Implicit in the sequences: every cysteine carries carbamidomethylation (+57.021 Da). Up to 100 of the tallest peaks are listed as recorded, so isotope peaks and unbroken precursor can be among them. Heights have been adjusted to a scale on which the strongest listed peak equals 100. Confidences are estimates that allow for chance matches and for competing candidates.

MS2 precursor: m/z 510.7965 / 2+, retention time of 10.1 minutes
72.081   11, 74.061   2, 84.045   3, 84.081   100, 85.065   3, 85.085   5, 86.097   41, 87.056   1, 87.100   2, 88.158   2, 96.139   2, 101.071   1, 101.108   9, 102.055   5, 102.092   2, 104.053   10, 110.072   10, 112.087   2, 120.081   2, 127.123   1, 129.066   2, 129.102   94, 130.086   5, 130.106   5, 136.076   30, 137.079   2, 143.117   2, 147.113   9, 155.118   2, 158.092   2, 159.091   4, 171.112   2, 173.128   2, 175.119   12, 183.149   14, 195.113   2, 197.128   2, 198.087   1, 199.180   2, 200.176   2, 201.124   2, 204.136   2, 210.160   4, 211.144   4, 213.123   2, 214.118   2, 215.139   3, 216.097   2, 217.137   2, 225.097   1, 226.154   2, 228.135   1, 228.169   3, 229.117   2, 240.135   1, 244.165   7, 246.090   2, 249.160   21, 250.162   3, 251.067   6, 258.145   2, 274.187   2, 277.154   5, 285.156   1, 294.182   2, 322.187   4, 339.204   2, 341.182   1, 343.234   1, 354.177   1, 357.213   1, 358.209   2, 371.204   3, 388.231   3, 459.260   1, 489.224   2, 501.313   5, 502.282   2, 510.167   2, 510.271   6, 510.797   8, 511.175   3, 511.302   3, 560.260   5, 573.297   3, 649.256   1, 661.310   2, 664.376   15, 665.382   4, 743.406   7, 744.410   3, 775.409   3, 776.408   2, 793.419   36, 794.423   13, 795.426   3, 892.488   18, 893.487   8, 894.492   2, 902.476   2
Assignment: KVEYINVR, secure
PTMs: none | Molecular formula: C46H77N13O13 | Share of listed intensity explained: 55% | Backbone bonds with an ion: 7 of 7 | Order not fixed by the main ion series: none
Assigned peaks: immonium K-NH3 (84.081), immonium L/I (86.097), y6 (793.419), immonium Y (136.076), y7 (892.488), y5 (664.376), y6 13C (794.423), y1 (175.119), immonium V (72.081), a1 (101.108), precursor++ (510.797), y7 13C (893.487), y4 (501.313), immonium K-NH3 13C (85.085), immonium E (102.055), y5 13C (665.382), b2-H2O (210.160), b2-NH3 (211.144), b2 (228.169), y3-NH3 (371.204), y6-H2O (775.409), precursor++ 13C (511.302), immonium E-H2O (84.045), y3 (388.231), y6 13C2 (795.426), a2 (200.176), y2 (274.187), immonium Y 13C (137.079), y6-H2O 13C (776.408), immonium L/I 13C (87.100), precursor-NH3++ (502.282), b3-H2O (339.204), y7 13C2 (894.492), y1-NH3 (158.092), immonium R-NH3 (112.087), immonium N (87.056), b3 (357.213)

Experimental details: Sample conditions: organism: Heteractis magnifica; material: tentacle tissue. Protein digestion was performed with trypsin. Fragment spectra were generated by HCD and measured on Q Exactive.